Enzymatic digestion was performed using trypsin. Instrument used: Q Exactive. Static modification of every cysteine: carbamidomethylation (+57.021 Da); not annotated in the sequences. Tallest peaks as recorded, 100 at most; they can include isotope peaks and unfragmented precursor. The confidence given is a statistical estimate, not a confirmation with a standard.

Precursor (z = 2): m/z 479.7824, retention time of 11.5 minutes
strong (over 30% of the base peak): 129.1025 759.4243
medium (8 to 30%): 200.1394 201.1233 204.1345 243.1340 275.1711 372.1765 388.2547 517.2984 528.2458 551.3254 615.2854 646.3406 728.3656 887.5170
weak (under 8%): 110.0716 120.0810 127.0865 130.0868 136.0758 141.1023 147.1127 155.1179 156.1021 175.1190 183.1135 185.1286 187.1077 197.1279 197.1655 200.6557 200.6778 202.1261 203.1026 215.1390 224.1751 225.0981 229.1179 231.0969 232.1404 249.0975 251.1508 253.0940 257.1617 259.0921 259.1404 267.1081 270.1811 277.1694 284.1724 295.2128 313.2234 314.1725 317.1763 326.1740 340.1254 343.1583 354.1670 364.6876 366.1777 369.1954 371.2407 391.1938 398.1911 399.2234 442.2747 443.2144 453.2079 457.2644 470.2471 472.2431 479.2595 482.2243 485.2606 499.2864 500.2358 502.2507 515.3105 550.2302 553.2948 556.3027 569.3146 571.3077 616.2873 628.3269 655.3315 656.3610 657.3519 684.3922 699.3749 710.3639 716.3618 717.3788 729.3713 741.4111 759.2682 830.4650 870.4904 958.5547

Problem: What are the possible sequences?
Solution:
1) AKLEEIAGK (confidence 99%)

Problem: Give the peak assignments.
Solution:
129.1025,y1-H2O
130.0868,y1-NH3
147.1127,y1
183.1135,b2-NH3
187.1077,y2-NH3
200.1394,b2
204.1345,y2
257.1617,y3-H2O
275.1711,y3
295.2128,b3-H2O
313.2234,b3
314.1725,internal EIA
354.1670,internal LEE-H2O
372.1765,internal LEE
388.2547,y4
443.2144,internal EEIA
485.2606,internal LEEI
499.2864,y5-H2O
517.2984,y5
553.2948,b5-H2O
571.3077,b5
628.3269,y6-H2O
646.3406,y6
684.3922,b6
741.4111,y7-H2O
759.4243,y7
870.4904,y8-NH3
887.5170,y8
958.5547,parent

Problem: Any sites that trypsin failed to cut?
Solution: After K2; 1 in total.

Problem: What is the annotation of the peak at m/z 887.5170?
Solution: m/z 887.5170 is y8: the last 8 residues (KLEEIAGK), charge 1+.

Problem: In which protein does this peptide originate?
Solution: Arginine kinase (ARGK, O61367), residues 294 to 302; it is shared, with other genes numbering 1.